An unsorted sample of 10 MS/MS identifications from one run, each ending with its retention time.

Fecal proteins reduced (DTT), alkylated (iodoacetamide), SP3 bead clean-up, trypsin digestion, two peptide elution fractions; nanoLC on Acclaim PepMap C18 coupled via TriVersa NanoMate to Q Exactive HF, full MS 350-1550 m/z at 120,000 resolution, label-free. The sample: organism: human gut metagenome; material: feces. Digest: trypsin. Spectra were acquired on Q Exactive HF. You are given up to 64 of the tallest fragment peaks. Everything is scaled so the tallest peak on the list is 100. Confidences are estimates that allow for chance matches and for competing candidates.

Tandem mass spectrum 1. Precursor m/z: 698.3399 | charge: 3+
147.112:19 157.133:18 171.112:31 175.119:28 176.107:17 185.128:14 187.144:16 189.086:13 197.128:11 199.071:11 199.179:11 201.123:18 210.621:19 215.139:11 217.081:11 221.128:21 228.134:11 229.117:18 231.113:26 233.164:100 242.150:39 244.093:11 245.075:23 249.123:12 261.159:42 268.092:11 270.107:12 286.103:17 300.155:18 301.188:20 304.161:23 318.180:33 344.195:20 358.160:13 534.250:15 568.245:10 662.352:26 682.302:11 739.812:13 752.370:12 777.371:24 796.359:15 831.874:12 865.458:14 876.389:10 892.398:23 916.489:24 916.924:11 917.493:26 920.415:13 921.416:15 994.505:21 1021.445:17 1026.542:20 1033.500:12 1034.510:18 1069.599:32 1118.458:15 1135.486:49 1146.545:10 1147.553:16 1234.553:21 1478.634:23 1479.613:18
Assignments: {"y1 +R": 175.119, "y2 +E": 304.161, "y4 +TE": 534.250, "y5 +K": 662.352, "y6 +D": 777.371, "y7 +D": 892.398, "y8 +E": 1021.445, "y9 +N": 1135.486, "y9 2+": 568.245, "y10 +V": 1234.553, "y11 2+ +E": 682.302, "y12 +D": 1478.634, "y12 2+": 739.812, "y13 2+ +L": 796.359, "y14 2+ +A": 831.874, "y16 2+ +GL": 916.924, "b2 +FL": 261.159, "b3 +G": 318.180, "y9-NH3": 1118.458, "a2": 233.164, "int LA-CO": 157.133, "int LG": 171.112, "int LA": 185.128, "int LD-CO": 201.123, "int DE-CO": 217.081, "int LD": 229.117, "int GLA": 242.150, "int NE": 244.093, "int DE": 245.075, "int ALD": 300.155, "int LDE": 358.160}
Top candidate: FLGLALDEVNEDDKTEER
Chance of being right: 99%
Retention time: 90.3 min

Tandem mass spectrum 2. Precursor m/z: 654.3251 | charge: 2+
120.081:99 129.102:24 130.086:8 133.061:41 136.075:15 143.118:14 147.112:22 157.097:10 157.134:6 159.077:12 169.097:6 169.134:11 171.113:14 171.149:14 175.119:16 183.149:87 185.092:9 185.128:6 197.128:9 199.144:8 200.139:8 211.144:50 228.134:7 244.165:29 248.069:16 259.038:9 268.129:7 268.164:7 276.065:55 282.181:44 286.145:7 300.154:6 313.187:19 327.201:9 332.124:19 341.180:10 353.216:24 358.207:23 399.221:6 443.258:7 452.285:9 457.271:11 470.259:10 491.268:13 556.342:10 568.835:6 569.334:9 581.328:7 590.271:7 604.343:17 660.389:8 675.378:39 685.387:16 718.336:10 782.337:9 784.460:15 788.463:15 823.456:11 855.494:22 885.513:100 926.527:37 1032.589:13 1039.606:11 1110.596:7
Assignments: {"y1 +R": 175.119, "y5": 604.343, "y6 +A": 675.378, "y7 +I": 788.463, "y8 +P": 885.513, "y8 2+": 443.258, "y9 +F": 1032.589, "b2 +DC[+57.0215]": 276.065, "a2": 248.069, "int PIA": 282.181, "int FPI": 358.207, "immonium F": 120.081}
Top candidate: DC[+57.0215]FPIALSTQR
Chance of being right: 99%
Retention time: 79.5 min

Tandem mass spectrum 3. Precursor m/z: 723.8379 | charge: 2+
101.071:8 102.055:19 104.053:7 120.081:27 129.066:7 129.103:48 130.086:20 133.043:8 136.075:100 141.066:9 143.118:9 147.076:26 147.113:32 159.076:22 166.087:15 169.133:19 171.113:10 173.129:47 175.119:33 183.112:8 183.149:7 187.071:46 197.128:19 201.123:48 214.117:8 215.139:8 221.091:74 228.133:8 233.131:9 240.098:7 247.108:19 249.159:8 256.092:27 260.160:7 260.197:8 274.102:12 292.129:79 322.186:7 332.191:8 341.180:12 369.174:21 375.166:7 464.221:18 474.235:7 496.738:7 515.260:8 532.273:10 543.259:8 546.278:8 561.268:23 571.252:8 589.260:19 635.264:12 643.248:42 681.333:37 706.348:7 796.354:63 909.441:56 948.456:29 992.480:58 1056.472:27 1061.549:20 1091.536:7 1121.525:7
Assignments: {"y1 +R": 175.119, "y2 +F": 322.186, "y6": 681.333, "y7 +D": 796.354, "y8 +I": 909.441, "y9 +M[+15.9949]": 1056.472, "b2 +YG": 221.091, "b3 +A": 292.129, "y9-CH4SO": 992.480, "y10-CH4SO": 1091.536, "b5-CH4SO": 474.235, "int GAV": 228.133, "int GAVM[+15.9949]": 375.166, "immonium M": 104.053, "immonium F": 120.081, "immonium Y": 136.075}
Top candidate: YGAVM[+15.9949]IDNSSAFR
Chance of being right: 99%
Retention time: 66.0 min

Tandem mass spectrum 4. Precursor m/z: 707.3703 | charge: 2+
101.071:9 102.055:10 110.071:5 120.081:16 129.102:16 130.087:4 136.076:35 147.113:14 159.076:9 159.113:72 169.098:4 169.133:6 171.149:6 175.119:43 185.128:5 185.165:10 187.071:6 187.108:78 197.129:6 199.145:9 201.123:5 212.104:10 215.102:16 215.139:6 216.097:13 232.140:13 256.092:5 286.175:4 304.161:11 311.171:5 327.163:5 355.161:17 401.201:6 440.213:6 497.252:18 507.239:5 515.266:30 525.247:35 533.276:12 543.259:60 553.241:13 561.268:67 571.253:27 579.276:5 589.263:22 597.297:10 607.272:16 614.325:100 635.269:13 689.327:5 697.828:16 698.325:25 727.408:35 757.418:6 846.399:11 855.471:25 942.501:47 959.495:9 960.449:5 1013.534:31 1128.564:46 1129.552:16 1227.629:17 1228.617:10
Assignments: {"y1 +R": 175.119, "y2 +E": 304.161, "y5 +PNV": 614.325, "y6 +L": 727.408, "y7 +Q": 855.471, "y8 +S": 942.501, "y9 +A": 1013.534, "y10 +D": 1128.564, "y11 +V": 1227.629, "b2 +SV": 187.108, "b3 +V": 286.175, "b4 +D": 401.201, "y5-NH3": 597.297, "b2-H2O": 169.098, "a2": 159.113, "int AS": 159.076, "int VV-CO": 171.149, "int DA": 187.071, "int VV": 199.145, "int PN": 212.104, "int VD": 215.102, "int SQ": 216.097, "int PNV": 311.171, "int PNVE": 440.213, "immonium Q": 101.071, "immonium E": 102.055, "y10 isotope": 1129.552, "y11 isotope": 1228.617}
Top candidate: SVVDASQLPNVER
Chance of being right: 99%
Retention time: 65.2 min

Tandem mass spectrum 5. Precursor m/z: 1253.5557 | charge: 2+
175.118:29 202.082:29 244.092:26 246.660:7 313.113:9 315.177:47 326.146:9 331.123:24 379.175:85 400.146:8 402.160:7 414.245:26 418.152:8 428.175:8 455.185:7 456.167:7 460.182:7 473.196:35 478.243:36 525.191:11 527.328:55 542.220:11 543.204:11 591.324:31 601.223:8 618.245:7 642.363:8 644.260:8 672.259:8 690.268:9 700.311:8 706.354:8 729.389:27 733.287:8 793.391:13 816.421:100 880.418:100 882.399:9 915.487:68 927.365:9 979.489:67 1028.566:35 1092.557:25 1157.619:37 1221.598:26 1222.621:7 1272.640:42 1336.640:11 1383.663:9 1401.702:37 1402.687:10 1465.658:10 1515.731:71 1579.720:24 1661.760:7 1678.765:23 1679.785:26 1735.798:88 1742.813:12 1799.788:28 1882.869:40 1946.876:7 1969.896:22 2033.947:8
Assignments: {"y1 +R": 175.118, "y3 +GM[+15.9949]": 379.175, "y4 +V": 478.243, "y5 +I": 591.324, "y6 +D": 706.354, "y7 +S": 793.391, "y8 +S": 880.418, "y9 +V": 979.489, "y10 +I": 1092.557, "y11 +E": 1221.598, "y12 +D": 1336.640, "y13 +E": 1465.658, "y14 +N": 1579.720, "y15 +Y": 1742.813, "y16 +G": 1799.788, "y17 +F": 1946.876, "y18 +S": 2033.947, "b5": 473.196, "b9": 927.365, "y3-CH4SO": 315.177, "y4-CH4SO": 414.245, "y5-CH4SO": 527.328, "y6-CH4SO": 642.363, "y7-CH4SO": 729.389, "y8-CH4SO": 816.421, "y9-CH4SO": 915.487, "y10-CH4SO": 1028.566, "y11-CH4SO": 1157.619, "y12-CH4SO": 1272.640, "y14-CH4SO": 1515.731, "y16-CH4SO": 1735.798, "y17-CH4SO": 1882.869, "y18-CH4SO": 1969.896, "b4-H2O": 326.146, "b5-H2O": 455.185, "b5-NH3": 456.167, "b6-H2O": 542.220, "b6-NH3": 543.204, "b7-NH3": 690.268, "int SNE-H2O": 313.113, "int SNE": 331.123, "int ASNE": 402.160, "int SNES": 418.152, "y11 isotope": 1222.621}
Top candidate: AASNESFGYNEDEIVSSDIVGM[+15.9949]R
Chance of being right: 99%
Retention time: 91.2 min

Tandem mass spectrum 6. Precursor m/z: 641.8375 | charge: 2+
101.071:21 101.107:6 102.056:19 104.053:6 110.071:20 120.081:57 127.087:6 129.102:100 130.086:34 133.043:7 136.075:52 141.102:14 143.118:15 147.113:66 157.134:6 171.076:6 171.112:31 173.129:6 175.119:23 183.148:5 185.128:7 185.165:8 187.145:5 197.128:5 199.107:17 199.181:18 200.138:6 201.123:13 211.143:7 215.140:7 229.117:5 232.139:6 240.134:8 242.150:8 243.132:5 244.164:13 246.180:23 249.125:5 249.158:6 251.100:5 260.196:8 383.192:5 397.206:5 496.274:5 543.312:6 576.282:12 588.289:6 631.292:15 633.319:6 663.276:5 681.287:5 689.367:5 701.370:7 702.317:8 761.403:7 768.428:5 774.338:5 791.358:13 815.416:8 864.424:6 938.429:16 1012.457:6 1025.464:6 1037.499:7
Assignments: {"y1 +K": 147.113, "y2 +V": 246.180, "y6": 768.428, "b6": 791.358, "b7 +F": 938.429, "b8 +V": 1037.499, "y1-H2O": 129.102, "y1-NH3": 130.086, "b2-H2O": 240.134, "b6-NH3": 774.338, "a1": 101.107, "precursor-NH3 2+": 633.319, "immonium Q": 101.071, "immonium E": 102.056, "immonium F": 120.081}
Top candidate: KEEQFEFVVK
Chance of being right: 99%
Retention time: 69.6 min

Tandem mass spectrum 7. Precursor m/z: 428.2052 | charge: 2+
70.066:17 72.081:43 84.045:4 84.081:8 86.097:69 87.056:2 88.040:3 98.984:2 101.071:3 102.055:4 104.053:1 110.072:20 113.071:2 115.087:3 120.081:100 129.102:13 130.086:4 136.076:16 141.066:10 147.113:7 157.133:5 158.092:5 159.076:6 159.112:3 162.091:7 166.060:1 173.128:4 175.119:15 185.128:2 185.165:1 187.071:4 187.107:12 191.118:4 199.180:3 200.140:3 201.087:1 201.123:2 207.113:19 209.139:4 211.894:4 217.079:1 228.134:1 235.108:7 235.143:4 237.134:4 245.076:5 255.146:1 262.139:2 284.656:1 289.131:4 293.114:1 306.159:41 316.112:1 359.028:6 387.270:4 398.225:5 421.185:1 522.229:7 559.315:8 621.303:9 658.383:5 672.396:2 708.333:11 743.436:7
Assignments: {"y1 +R": 175.119, "y2 +M": 306.159, "y3 +D": 421.185, "y4 +T": 522.229, "y5 +V": 621.303, "y6 +S": 708.333, "b2 +FS": 235.108, "y1-NH3": 158.092, "y2-NH3": 289.131, "a2": 207.113, "int SV-CO": 159.112, "int VT-CO": 173.128, "int SV": 187.107, "int VT": 201.123, "int TD": 217.079, "immonium V": 72.081, "immonium D": 88.040, "immonium M": 104.053, "immonium F": 120.081}
Top candidate: FSVTDMR
Chance of being right: 99%
Retention time: 56.6 min

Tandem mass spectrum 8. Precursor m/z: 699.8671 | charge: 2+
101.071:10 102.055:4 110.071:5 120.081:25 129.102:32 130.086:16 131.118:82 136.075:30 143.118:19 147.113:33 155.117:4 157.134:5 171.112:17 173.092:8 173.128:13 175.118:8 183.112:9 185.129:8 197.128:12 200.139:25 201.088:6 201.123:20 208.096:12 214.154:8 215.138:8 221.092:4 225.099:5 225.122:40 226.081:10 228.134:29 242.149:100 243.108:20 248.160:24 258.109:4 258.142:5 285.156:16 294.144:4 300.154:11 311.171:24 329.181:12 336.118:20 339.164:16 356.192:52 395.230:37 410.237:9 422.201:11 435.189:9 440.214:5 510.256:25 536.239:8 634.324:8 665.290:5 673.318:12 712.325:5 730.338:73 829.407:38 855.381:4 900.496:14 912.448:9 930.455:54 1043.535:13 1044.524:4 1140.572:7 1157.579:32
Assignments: {"y1 +K": 147.113, "y2 +T": 248.160, "y3 +F": 395.230, "y4 +D": 510.256, "y5 +Y": 673.318, "y6 +G": 730.338, "y7 +V": 829.407, "y8 +T": 930.455, "y9 +L": 1043.535, "y10 +N": 1157.579, "b2 +LQ": 242.149, "b3 +N": 356.192, "y1-H2O": 129.102, "y1-NH3": 130.086, "y6-H2O": 712.325, "y8-H2O": 912.448, "y11-H2O 2+": 634.324, "b2-NH3": 225.122, "b3-NH3": 339.164, "a2": 214.154, "int TV-CO": 173.128, "int TV-H2O": 183.112, "int LT-H2O": 197.128, "int NL-CO": 200.139, "int TV": 201.123, "int LT": 215.138, "int GY": 221.092, "int NL": 228.134, "int QN": 243.108, "int TVG": 258.142, "int NLT-H2O": 311.171, "int NLT": 329.181, "int GYD": 336.118, "int VGYD": 435.189, "immonium Q": 101.071, "immonium F": 120.081, "immonium Y": 136.075, "y9 isotope": 1044.524}
Top candidate: LQNLTVGYDFTK
Chance of being right: 99%
Retention time: 80.6 min

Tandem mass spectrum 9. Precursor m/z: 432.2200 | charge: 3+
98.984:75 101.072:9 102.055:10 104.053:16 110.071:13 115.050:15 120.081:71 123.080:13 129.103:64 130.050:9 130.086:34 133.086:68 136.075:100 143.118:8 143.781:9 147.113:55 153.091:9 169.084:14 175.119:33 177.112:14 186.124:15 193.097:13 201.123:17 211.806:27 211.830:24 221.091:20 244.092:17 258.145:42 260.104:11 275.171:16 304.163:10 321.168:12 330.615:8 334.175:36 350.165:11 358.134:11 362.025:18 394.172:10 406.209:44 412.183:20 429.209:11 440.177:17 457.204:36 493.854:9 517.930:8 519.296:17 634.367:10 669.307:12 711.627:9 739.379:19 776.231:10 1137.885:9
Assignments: {"y1 +K": 147.113, "y2 +Q": 275.171, "y3 +M": 406.209, "y4 +L": 519.296, "y6 +GY": 739.379, "b2 +GG": 115.050, "b3 +E": 244.092, "b4 +N": 358.134, "b5 +V": 457.204, "y1-H2O": 129.103, "y1-NH3": 130.086, "y2-NH3": 258.145, "b5-NH3": 440.177, "a5": 429.209, "int GYL": 334.175, "immonium Q": 101.072, "immonium E": 102.055, "immonium M": 104.053, "immonium Y": 136.075}
Top candidate: GGENVVGYLMQK
Chance of being right: 99%
Retention time: 85.6 min

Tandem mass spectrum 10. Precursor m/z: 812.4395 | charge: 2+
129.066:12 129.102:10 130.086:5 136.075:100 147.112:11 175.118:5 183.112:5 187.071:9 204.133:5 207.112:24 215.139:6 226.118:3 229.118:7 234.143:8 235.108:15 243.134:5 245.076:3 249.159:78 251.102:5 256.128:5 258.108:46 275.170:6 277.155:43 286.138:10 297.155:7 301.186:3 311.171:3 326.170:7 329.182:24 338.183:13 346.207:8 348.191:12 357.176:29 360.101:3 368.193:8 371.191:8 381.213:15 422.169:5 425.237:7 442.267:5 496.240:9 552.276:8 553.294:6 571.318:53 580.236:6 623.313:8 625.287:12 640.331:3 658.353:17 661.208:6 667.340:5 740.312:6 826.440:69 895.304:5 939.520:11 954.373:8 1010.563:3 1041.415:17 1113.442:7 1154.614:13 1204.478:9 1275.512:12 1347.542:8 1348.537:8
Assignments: {"y1 +K": 147.112, "y2 +G": 204.133, "y3 +A": 275.170, "y4 +A": 346.207, "y7 +PGA": 571.318, "y8 +S": 658.353, "y10 +PA": 826.440, "y11 +L": 939.520, "y12 +A": 1010.563, "y14 +GS": 1154.614, "b2 +AG": 129.066, "b3 +E": 258.108, "b4 +V": 357.176, "y1-H2O": 129.102, "y1-NH3": 130.086, "y4-NH3": 329.182, "b8-H2O": 667.340, "int PGA": 226.118, "int PAS": 256.128, "int GEV": 286.138, "int PGAA": 297.155, "int PGAAA": 368.193}
Top candidate: AGEVIGSALPASPGAAAGK
Chance of being right: 99%
Retention time: 66.2 min